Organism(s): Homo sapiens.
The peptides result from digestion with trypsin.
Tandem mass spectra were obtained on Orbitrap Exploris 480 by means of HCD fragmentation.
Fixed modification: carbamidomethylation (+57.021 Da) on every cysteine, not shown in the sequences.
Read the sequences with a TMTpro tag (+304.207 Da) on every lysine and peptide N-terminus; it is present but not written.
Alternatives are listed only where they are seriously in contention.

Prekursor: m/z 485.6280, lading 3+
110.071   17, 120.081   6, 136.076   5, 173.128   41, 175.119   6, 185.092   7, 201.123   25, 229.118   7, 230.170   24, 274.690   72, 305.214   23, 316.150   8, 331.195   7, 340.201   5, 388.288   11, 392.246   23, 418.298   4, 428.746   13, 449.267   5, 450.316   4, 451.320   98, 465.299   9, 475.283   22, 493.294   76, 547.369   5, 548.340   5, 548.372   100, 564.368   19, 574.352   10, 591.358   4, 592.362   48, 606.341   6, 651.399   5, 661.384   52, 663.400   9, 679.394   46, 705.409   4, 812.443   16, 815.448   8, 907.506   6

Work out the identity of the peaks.
TV-CO internal: 173.128
TV internal: 201.123
LD internal: 229.118
y2++: 274.690
cleaved tag: 305.214
SLD internal: 316.150
b1: 392.246
y1: 451.320
a2: 465.299
b2-H2O: 475.283
b2: 493.294
y2: 548.372
a3: 564.368
b3-H2O: 574.352
b3: 592.362
a4: 651.399
b4-H2O: 661.384
y3: 663.400
b4: 679.394
b6: 907.506

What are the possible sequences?
STVSLDPK
Probability: 99%

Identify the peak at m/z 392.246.
The peak at m/z 392.246 is the ion b1, which here means the first residue (S), charge 1+.

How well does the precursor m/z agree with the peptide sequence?
The calculated m/z comes out at 485.6285, for an error of -1.1 ppm.

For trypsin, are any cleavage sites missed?
None.

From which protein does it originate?
U4/U6 small nuclear ribonucleoprotein Prp4 (PRPF4, O43172), residues 285 to 292.